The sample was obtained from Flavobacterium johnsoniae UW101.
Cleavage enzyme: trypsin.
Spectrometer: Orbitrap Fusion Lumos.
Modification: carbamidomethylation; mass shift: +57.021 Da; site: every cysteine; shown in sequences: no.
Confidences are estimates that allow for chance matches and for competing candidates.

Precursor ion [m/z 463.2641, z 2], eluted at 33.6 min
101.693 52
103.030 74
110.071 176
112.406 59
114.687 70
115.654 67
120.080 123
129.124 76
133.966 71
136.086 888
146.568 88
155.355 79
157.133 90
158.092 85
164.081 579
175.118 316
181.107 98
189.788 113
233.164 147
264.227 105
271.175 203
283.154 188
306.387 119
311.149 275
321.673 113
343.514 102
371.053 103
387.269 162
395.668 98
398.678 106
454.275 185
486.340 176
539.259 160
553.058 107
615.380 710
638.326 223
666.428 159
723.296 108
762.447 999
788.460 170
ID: [+26.0157]-HFEVVIR, 0.90
PTMs: an acetaldehyde adduct on the N-terminus; Share of listed intensity explained: 67%; Cleavages seen: 6 of 6; Protein: DNA-directed RNA polymerase subunit beta' (rpoC, A5FIJ4); Location: 1258-1264; Taxon: Flavobacterium johnsoniae; Residues the ladder does not order: none
Fragment matches:
762.447	y6
136.086	a1
615.380	y5
164.081	b1
175.118	y1
311.149	b2
638.326	b5
271.175	y2-17
283.154	a2
110.071	imm H
486.340	y4
387.269	y3
539.259	b4
120.080	imm F
158.092	y1-17